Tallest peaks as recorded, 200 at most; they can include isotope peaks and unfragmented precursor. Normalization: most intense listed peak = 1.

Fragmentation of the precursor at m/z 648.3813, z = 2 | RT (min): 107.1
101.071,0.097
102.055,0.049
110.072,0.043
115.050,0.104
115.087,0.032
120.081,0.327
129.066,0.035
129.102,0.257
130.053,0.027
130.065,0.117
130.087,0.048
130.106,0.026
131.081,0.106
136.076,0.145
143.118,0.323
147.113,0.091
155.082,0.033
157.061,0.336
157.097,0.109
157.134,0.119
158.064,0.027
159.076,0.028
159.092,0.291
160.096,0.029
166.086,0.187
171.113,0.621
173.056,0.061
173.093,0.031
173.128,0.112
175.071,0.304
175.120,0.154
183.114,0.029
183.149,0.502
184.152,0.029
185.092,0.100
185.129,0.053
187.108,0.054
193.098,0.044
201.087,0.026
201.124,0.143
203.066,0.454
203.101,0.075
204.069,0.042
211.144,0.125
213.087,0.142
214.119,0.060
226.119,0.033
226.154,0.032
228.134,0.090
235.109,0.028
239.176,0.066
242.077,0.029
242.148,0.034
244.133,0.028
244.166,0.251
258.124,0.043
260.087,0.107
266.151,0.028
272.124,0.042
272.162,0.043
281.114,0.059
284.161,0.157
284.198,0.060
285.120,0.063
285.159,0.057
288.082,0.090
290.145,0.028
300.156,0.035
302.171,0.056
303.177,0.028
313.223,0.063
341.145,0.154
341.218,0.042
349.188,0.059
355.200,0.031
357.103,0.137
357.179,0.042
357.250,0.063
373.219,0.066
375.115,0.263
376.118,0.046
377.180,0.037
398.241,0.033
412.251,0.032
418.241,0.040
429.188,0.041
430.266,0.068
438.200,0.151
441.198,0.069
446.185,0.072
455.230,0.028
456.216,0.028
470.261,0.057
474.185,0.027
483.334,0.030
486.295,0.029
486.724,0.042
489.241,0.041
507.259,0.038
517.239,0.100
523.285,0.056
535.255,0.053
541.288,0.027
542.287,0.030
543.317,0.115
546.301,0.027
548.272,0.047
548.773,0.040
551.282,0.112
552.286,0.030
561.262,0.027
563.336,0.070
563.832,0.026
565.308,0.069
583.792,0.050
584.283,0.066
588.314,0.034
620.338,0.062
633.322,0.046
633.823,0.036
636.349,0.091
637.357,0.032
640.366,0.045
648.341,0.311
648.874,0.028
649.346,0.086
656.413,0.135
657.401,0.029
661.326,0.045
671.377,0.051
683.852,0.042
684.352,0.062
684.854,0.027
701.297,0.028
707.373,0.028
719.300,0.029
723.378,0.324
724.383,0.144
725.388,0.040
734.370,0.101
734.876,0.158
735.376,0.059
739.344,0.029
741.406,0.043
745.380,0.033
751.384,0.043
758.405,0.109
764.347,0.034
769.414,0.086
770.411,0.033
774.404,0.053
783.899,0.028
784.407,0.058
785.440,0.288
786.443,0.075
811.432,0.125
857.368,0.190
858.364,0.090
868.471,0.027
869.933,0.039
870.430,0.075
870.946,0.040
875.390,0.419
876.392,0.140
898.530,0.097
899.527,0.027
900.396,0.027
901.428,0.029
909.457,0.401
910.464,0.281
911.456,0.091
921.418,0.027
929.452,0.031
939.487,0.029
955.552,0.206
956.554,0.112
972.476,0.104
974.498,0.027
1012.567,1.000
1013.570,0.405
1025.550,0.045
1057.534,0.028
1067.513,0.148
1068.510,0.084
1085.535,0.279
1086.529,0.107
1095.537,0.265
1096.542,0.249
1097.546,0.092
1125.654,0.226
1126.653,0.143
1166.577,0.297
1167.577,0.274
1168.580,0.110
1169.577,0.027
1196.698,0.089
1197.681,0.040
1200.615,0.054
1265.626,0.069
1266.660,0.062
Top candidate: VAIGGLELGELPK 99%
Modifications: none | Formula: C59H102N14O18 | Calculated monoisotopic mass: 1294.7497 Da | Mass error: -1.2 ppm | Cleavages seen: 12 of 12 | Order taken from the database: none
Peak identities: 1012.567 -> y(10), 171.113 -> b(2), 1013.570 -> y(10) 13C, 143.118 -> a(2), 785.440 -> y(7), 129.102 -> y(1)-H2O, 244.166 -> y(2), 1125.654 -> y(11), 955.552 -> y(9), 1126.653 -> y(11) 13C, 543.317 -> y(5), 956.554 -> y(9) 13C, 898.530 -> y(8), 147.113 -> y(1), 228.134 -> int. IGG, 1196.698 -> y(12), 786.443 -> y(7) 13C, 563.336 -> y(11)^2, 313.223 -> a(4), 357.250 -> y(3), 284.198 -> b(3), 102.055 -> imm E, 130.087 -> y(1)-NH3, 640.366 -> b(7), 341.218 -> b(4), 357.179 -> int. GGLE, 300.156 -> int. GLE, 242.148 -> int. AIG, 398.241 -> b(5), 226.154 -> y(2)-H2O, 486.295 -> y(4), 899.527 -> y(8) 13C
Probably mixed in: SDGDVTTVAWWSAFKDR [z=3] - 175.120 -> y(1), 203.066 -> b(2), 260.087 -> b(3), 290.145 -> y(2), 375.115 -> b(4), 418.241 -> y(3), 474.185 -> b(5), 565.308 -> y(4), 636.349 -> y(5), 723.378 -> y(6), 909.457 -> y(7), 1095.537 -> y(8), 1166.577 -> y(9)

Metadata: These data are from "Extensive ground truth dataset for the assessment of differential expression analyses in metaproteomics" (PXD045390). Digestion: trypsin. Acquisition details: instrument Orbitrap Exploris 480, fragmentation HCD.